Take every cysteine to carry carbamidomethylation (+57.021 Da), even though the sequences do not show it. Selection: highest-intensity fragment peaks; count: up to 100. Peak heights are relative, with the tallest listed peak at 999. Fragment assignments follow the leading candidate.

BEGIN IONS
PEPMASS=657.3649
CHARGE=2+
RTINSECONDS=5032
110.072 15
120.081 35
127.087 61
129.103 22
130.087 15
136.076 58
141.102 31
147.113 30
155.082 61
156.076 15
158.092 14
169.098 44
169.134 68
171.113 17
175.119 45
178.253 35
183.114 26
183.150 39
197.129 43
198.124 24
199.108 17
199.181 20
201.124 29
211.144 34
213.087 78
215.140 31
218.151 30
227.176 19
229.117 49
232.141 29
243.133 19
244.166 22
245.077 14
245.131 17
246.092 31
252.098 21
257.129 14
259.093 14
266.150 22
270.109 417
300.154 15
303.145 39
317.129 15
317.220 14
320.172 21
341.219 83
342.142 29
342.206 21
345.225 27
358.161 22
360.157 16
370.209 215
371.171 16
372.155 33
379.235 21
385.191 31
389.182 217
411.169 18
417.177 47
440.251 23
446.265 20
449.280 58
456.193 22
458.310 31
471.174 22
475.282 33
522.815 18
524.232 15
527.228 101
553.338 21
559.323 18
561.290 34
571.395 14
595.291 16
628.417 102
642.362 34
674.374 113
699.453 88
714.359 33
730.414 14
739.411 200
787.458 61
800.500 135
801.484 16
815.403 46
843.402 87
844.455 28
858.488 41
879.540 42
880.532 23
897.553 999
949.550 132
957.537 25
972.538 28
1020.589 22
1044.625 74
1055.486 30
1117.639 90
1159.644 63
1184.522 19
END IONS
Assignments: 120.081: F immonium; 127.087: a2; 155.082: b2; 158.092: y1-NH3; 171.113: internal GL; 175.119: y1; 199.108: internal PT; 199.181: internal LI-CO; 213.087: internal PD; 227.176: internal LI; 232.141: y2; 245.131: internal FP; 252.098: b3-H2O; 270.109: b3; 345.225: y3; 360.157: internal PDF; 389.182: a4; 417.177: b4; 440.251: internal PTAGL; 449.280: y9(2+); 458.310: y4; 522.815: y10(2+); 553.338: internal PTAGLI; 571.395: y5; 628.417: y6; 699.453: y7; 800.500: y8; 879.540: y9-H2O; 880.532: y9-NH3; 897.553: y9; 1044.625: y10; 1159.644: y11
Leading candidate: GPDFPTAGLIIGR (0.99)
Modifications: none
Theoretical neutral mass: 1312.7139 Da
Bond coverage: 11 of 12
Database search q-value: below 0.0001
Observed mass: 1312.715 Da

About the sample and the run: Material from Moorella thermoacetica ATCC 39073 was analysed. Conditions of this sample: strain: ATCC 39073. The digest was prepared with trypsin. Instrument and fragmentation method: Orbitrap Fusion Lumos, HCD.